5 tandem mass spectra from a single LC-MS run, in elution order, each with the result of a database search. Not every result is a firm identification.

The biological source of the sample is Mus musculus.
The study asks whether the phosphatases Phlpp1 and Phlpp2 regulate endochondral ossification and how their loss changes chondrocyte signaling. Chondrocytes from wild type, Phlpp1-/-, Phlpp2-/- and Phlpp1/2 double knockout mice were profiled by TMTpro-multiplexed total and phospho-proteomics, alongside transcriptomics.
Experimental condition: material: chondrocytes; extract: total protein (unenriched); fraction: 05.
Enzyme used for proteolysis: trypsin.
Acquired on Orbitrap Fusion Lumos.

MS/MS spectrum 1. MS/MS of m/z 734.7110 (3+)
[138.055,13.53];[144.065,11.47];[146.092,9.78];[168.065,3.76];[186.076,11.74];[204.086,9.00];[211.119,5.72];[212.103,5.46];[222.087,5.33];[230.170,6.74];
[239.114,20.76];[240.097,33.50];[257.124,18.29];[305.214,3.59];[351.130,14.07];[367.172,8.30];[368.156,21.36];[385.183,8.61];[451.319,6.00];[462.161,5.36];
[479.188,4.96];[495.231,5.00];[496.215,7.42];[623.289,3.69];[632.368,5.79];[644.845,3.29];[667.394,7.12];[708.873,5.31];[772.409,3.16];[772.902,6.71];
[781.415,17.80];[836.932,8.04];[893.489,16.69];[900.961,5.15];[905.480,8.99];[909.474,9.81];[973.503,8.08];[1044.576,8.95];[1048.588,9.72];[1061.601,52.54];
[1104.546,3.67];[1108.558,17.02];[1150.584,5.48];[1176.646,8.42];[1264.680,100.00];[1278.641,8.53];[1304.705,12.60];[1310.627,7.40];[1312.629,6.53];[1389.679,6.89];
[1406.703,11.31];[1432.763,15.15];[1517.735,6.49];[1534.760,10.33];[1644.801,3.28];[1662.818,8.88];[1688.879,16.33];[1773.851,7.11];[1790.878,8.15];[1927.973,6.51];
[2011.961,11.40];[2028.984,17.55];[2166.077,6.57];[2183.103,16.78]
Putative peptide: QQQQQQQQQRPESEK[+304.2071], 99%
Ions assigned:
[138.055,13.53] = ?;[144.065,11.47] = ?;[146.092,9.78] = ?;[168.065,3.76] = ?;[186.076,11.74] = ?;[204.086,9.00] = ?;[211.119,5.72] = ?;[212.103,5.46] = ?;[222.087,5.33] = ?;[230.170,6.74] = ?;
[239.114,20.76] = b2-H2O+;[240.097,33.50] = b2-NH3+;[257.124,18.29] = b2+;[305.214,3.59] = intact tag;[351.130,14.07] = ?;[367.172,8.30] = b3-H2O+;[368.156,21.36] = b3-NH3+;[385.183,8.61] = b3+;[451.319,6.00] = y1+;[462.161,5.36] = ?;
[479.188,4.96] = ?;[495.231,5.00] = b4-H2O+;[496.215,7.42] = b4-NH3+;[623.289,3.69] = b5-H2O+;[632.368,5.79] = ?;[644.845,3.29] = y8-NH3++;[667.394,7.12] = y3+;[708.873,5.31] = y9-NH3++;[772.409,3.16] = y10-H2O++;[772.902,6.71] = y10-NH3++;
[781.415,17.80] = y10++;[836.932,8.04] = y11-NH3++;[893.489,16.69] = y5+;[900.961,5.15] = y12-NH3++;[905.480,8.99] = ?;[909.474,9.81] = y12++;[973.503,8.08] = y13++;[1044.576,8.95] = ?;[1048.588,9.72] = ?;[1061.601,52.54] = ?;
[1104.546,3.67] = ?;[1108.558,17.02] = ?;[1150.584,5.48] = ?;[1176.646,8.42] = ?;[1264.680,100.00] = ?;[1278.641,8.53] = ?;[1304.705,12.60] = ?;[1310.627,7.40] = ?;[1312.629,6.53] = ?;[1389.679,6.89] = ?;
[1406.703,11.31] = ?;[1432.763,15.15] = ?;[1517.735,6.49] = ?;[1534.760,10.33] = ?;[1644.801,3.28] = ?;[1662.818,8.88] = ?;[1688.879,16.33] = ?;[1773.851,7.11] = ?;[1790.878,8.15] = ?;[1927.973,6.51] = y13-H2O+;
[2011.961,11.40] = ?;[2028.984,17.55] = ?;[2166.077,6.57] = ?;[2183.103,16.78] = ?

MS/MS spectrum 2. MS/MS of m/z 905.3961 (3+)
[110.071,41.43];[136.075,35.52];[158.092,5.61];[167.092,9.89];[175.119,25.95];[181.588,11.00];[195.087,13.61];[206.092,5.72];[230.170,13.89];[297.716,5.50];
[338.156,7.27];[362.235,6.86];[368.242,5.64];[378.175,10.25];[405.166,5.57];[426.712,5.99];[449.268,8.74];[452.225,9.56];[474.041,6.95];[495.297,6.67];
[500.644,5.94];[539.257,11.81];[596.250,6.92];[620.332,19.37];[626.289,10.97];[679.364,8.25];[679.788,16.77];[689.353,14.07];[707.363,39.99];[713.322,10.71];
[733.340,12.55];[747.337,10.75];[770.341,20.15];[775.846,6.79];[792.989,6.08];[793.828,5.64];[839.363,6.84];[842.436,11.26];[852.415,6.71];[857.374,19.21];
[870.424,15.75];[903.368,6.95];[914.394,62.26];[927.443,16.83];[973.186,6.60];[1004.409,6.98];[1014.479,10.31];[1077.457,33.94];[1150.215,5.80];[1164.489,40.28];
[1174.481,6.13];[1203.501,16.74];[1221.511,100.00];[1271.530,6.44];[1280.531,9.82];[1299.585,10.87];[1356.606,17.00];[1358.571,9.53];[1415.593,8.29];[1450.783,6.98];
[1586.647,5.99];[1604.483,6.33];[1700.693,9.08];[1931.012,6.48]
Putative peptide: [+304.2071]-GSGGGSYGSGGGGGGHGSYGSGSSSGGYR, 99%
Ions assigned:
[110.071,41.43] = Imm-H;[136.075,35.52] = Imm-Y;[158.092,5.61] = y1-NH3+;[167.092,9.89] = internal GH-CO;[175.119,25.95] = y1+;[181.588,11.00] = ?;[195.087,13.61] = internal GH;[206.092,5.72] = ?;[230.170,13.89] = ?;[297.716,5.50] = ?;
[338.156,7.27] = ?;[362.235,6.86] = b1+;[368.242,5.64] = ?;[378.175,10.25] = y3-NH3+;[405.166,5.57] = ?;[426.712,5.99] = ?;[449.268,8.74] = b2+;[452.225,9.56] = y4+;[474.041,6.95] = ?;[495.297,6.67] = ?;
[500.644,5.94] = ?;[539.257,11.81] = y5+;[596.250,6.92] = ?;[620.332,19.37] = b5+;[626.289,10.97] = y6+;[679.364,8.25] = a6+;[679.788,16.77] = y14++;[689.353,14.07] = b6-H2O+;[707.363,39.99] = b6+;[713.322,10.71] = y7+;
[733.340,12.55] = ?;[747.337,10.75] = b16++;[770.341,20.15] = y8+;[775.846,6.79] = b17++;[792.989,6.08] = ?;[793.828,5.64] = y18++;[839.363,6.84] = y9-H2O+;[842.436,11.26] = a7+;[852.415,6.71] = b7-H2O+;[857.374,19.21] = y9+;
[870.424,15.75] = b7+;[903.368,6.95] = ?;[914.394,62.26] = y10+;[927.443,16.83] = b8+;[973.186,6.60] = ?;[1004.409,6.98] = y23++;[1014.479,10.31] = b9+;[1077.457,33.94] = y11+;[1150.215,5.80] = ?;[1164.489,40.28] = y12+;
[1174.481,6.13] = ?;[1203.501,16.74] = y13-H2O+;[1221.511,100.00] = y13+;[1271.530,6.44] = ?;[1280.531,9.82] = ?;[1299.585,10.87] = b14+;[1356.606,17.00] = b15+;[1358.571,9.53] = y14+;[1415.593,8.29] = y15+;[1450.783,6.98] = ?;
[1586.647,5.99] = y18+;[1604.483,6.33] = ?;[1700.693,9.08] = y20+;[1931.012,6.48] = ?

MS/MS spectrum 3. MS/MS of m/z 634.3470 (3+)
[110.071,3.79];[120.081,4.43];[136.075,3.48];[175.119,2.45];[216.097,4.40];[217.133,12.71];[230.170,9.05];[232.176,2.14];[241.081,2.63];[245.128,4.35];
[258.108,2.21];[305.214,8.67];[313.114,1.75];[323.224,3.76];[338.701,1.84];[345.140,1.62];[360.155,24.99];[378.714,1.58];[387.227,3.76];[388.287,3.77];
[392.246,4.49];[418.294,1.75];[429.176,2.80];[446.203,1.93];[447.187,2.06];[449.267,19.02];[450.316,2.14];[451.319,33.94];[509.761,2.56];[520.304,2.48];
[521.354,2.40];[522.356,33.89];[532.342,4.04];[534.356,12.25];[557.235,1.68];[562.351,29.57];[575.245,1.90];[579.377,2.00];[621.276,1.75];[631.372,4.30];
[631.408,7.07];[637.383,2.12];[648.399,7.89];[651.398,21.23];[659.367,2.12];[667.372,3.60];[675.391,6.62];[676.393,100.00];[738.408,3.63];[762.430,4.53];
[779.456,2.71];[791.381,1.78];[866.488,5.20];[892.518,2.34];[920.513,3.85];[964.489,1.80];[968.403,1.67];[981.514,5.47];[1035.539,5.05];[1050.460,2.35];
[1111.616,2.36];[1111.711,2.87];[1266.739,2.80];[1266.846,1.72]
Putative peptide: [+304.2071]-SGINPFDSQEAK[+304.2071], 99%
Ions assigned:
[110.071,3.79] = ?;[120.081,4.43] = Imm-F;[136.075,3.48] = ?;[175.119,2.45] = ?;[216.097,4.40] = internal SQ;[217.133,12.71] = internal PF-CO;[230.170,9.05] = ?;[232.176,2.14] = ?;[241.081,2.63] = ?;[245.128,4.35] = internal PF;
[258.108,2.21] = internal QE;[305.214,8.67] = intact tag;[313.114,1.75] = ?;[323.224,3.76] = ?;[338.701,1.84] = ?;[345.140,1.62] = internal SQE;[360.155,24.99] = internal PFD;[378.714,1.58] = ?;[387.227,3.76] = ?;[388.287,3.77] = ?;
[392.246,4.49] = b1+;[418.294,1.75] = ?;[429.176,2.80] = ?;[446.203,1.93] = ?;[447.187,2.06] = internal PFDS;[449.267,19.02] = b2+;[450.316,2.14] = ?;[451.319,33.94] = y1+;[509.761,2.56] = ?;[520.304,2.48] = ?;
[521.354,2.40] = ?;[522.356,33.89] = y2+;[532.342,4.04] = ?;[534.356,12.25] = a3+;[557.235,1.68] = ?;[562.351,29.57] = b3+;[575.245,1.90] = internal PFDSQ;[579.377,2.00] = ?;[621.276,1.75] = ?;[631.372,4.30] = ?;
[631.408,7.07] = ?;[637.383,2.12] = ?;[648.399,7.89] = a4+;[651.398,21.23] = y3+;[659.367,2.12] = b4-NH3+;[667.372,3.60] = ?;[675.391,6.62] = ?;[676.393,100.00] = b4+;[738.408,3.63] = ?;[762.430,4.53] = y4-NH3+;
[779.456,2.71] = y4+;[791.381,1.78] = ?;[866.488,5.20] = y5+;[892.518,2.34] = a6+;[920.513,3.85] = b6+;[964.489,1.80] = y6-NH3+;[968.403,1.67] = ?;[981.514,5.47] = y6+;[1035.539,5.05] = b7+;[1050.460,2.35] = ?;
[1111.616,2.36] = ?;[1111.711,2.87] = ?;[1266.739,2.80] = ?;[1266.846,1.72] = ?

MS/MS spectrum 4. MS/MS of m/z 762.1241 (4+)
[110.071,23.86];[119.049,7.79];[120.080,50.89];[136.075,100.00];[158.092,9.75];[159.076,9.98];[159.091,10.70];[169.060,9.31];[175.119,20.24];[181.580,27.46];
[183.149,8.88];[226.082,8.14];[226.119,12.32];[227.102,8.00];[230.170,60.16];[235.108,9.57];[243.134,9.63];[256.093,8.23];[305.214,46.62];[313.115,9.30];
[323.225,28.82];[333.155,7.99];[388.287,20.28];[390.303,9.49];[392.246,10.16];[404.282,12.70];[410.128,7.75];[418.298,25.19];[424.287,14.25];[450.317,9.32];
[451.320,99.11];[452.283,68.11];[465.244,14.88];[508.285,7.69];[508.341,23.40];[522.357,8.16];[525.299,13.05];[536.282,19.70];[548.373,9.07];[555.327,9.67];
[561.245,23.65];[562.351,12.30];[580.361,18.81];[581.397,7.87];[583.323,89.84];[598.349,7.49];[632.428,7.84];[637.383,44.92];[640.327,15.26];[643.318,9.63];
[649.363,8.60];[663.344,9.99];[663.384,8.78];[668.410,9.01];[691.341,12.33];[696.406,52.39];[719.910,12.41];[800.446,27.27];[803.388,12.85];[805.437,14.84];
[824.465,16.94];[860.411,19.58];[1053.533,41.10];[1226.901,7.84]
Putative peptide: [+304.2071]-FMIQGGDFSNQN[+0.9840]GTGGESIYGEK[+304.2071], 70% / [+304.2071]-FMIQGGDFSN[+0.9840]QNGTGGESIYGEK[+304.2071], 15% / something unlisted, 15%
Ions assigned (first sequence):
[110.071,23.86] = ?;[119.049,7.79] = ?;[120.080,50.89] = Imm-F;[136.075,100.00] = Imm-Y;[158.092,9.75] = ?;[159.076,9.98] = internal GT;[159.091,10.70] = ?;[169.060,9.31] = ?;[175.119,20.24] = ?;[181.580,27.46] = ?;
[183.149,8.88] = ?;[226.082,8.14] = ?;[226.119,12.32] = ?;[227.102,8.00] = ?;[230.170,60.16] = ?;[235.108,9.57] = internal FS;[243.134,9.63] = ?;[256.093,8.23] = ?;[305.214,46.62] = intact tag;[313.115,9.30] = ?;
[323.225,28.82] = ?;[333.155,7.99] = ?;[388.287,20.28] = ?;[390.303,9.49] = ?;[392.246,10.16] = ?;[404.282,12.70] = ?;[410.128,7.75] = ?;[418.298,25.19] = ?;[424.287,14.25] = a1+;[450.317,9.32] = ?;
[451.320,99.11] = y1+;[452.283,68.11] = b1+;[465.244,14.88] = ?;[508.285,7.69] = ?;[508.341,23.40] = ?;[522.357,8.16] = ?;[525.299,13.05] = ?;[536.282,19.70] = ?;[548.373,9.07] = ?;[555.327,9.67] = a2+;
[561.245,23.65] = ?;[562.351,12.30] = y2-H2O+;[580.361,18.81] = y2+;[581.397,7.87] = ?;[583.323,89.84] = b2+;[598.349,7.49] = ?;[632.428,7.84] = ?;[637.383,44.92] = y3+;[640.327,15.26] = ?;[643.318,9.63] = ?;
[649.363,8.60] = ?;[663.344,9.99] = ?;[663.384,8.78] = ?;[668.410,9.01] = a3+;[691.341,12.33] = ?;[696.406,52.39] = b3+;[719.910,12.41] = ?;[800.446,27.27] = y4+;[803.388,12.85] = ?;[805.437,14.84] = ?;
[824.465,16.94] = b4+;[860.411,19.58] = ?;[1053.533,41.10] = b7+;[1226.901,7.84] = ?

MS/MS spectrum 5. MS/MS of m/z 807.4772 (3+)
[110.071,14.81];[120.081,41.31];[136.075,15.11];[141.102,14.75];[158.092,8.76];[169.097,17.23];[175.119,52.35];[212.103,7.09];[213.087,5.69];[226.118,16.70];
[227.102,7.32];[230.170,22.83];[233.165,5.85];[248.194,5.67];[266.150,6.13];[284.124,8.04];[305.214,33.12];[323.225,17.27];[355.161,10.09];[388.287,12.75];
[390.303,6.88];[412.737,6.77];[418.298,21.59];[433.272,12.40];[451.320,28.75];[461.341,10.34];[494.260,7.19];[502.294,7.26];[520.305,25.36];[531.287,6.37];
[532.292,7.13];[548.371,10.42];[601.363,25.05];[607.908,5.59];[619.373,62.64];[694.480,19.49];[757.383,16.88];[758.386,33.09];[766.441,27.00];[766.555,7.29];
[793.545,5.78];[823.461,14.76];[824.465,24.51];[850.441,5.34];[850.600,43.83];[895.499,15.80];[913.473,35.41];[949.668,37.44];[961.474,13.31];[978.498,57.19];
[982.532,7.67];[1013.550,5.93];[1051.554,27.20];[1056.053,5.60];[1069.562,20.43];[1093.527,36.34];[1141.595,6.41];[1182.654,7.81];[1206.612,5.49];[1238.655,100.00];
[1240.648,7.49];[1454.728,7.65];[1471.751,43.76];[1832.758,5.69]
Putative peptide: [+304.2071]-LK[+304.2071]VPPAIN[+0.9840]QFTQALDR, 99%
Ions assigned:
[110.071,14.81] = ?;[120.081,41.31] = Imm-F;[136.075,15.11] = ?;[141.102,14.75] = ?;[158.092,8.76] = y1-NH3+;[169.097,17.23] = ?;[175.119,52.35] = y1+;[212.103,7.09] = ?;[213.087,5.69] = ?;[226.118,16.70] = ?;
[227.102,7.32] = ?;[230.170,22.83] = ?;[233.165,5.85] = ?;[248.194,5.67] = ?;[266.150,6.13] = internal PPA;[284.124,8.04] = ?;[305.214,33.12] = intact tag;[323.225,17.27] = ?;[355.161,10.09] = ?;[388.287,12.75] = ?;
[390.303,6.88] = a1+;[412.737,6.77] = ?;[418.298,21.59] = b1+;[433.272,12.40] = ?;[451.320,28.75] = ?;[461.341,10.34] = ?;[494.260,7.19] = internal PPAIN[+0.9840];[502.294,7.26] = ?;[520.305,25.36] = ?;[531.287,6.37] = ?;
[532.292,7.13] = ?;[548.371,10.42] = ?;[601.363,25.05] = ?;[607.908,5.59] = b6++;[619.373,62.64] = ?;[694.480,19.49] = ?;[757.383,16.88] = ?;[758.386,33.09] = ?;[766.441,27.00] = ?;[766.555,7.29] = ?;
[793.545,5.78] = ?;[823.461,14.76] = ?;[824.465,24.51] = ?;[850.441,5.34] = y7+;[850.600,43.83] = b2+;[895.499,15.80] = ?;[913.473,35.41] = ?;[949.668,37.44] = b3+;[961.474,13.31] = y8-NH3+;[978.498,57.19] = y8+;
[982.532,7.67] = ?;[1013.550,5.93] = ?;[1051.554,27.20] = ?;[1056.053,5.60] = ?;[1069.562,20.43] = ?;[1093.527,36.34] = y9+;[1141.595,6.41] = ?;[1182.654,7.81] = ?;[1206.612,5.49] = y10+;[1238.655,100.00] = ?;
[1240.648,7.49] = ?;[1454.728,7.65] = y13-NH3+;[1471.751,43.76] = y13+;[1832.758,5.69] = ?